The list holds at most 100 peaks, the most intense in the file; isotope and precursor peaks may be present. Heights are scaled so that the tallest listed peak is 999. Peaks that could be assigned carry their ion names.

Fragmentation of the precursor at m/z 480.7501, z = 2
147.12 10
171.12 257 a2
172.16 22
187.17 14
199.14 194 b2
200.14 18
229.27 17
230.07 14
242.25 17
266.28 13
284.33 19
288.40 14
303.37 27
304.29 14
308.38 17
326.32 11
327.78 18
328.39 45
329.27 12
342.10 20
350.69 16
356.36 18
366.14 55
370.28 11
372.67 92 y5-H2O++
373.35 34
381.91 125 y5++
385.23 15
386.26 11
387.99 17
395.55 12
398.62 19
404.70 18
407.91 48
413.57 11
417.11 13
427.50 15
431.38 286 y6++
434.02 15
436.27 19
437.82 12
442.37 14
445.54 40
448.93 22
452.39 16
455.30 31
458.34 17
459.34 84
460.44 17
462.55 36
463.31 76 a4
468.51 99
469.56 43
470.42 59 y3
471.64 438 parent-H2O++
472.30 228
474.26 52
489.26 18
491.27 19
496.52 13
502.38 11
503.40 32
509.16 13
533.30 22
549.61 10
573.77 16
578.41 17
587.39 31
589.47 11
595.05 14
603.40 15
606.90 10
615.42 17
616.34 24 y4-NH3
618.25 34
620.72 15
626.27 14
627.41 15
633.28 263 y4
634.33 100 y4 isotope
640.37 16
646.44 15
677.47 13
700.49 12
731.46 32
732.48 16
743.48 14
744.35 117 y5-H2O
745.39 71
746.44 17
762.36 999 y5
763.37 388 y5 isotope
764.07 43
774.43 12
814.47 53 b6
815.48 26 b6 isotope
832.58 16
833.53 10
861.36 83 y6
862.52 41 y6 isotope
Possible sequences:
* VVEYWHK [very strong, 98%]
Modified residues: none | Theoretical neutral mass: 959.4865 Da | Precursor error: -0.9 ppm | Intensity explained: 64% | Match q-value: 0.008

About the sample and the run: The study's record names Bathymodiolus thermophilus and Bathymodiolus azoricus. Experimental condition: material: gill tissue. Peptides were generated by digestion with trypsin. MS2 resolution: low (0.5 m/z tolerance).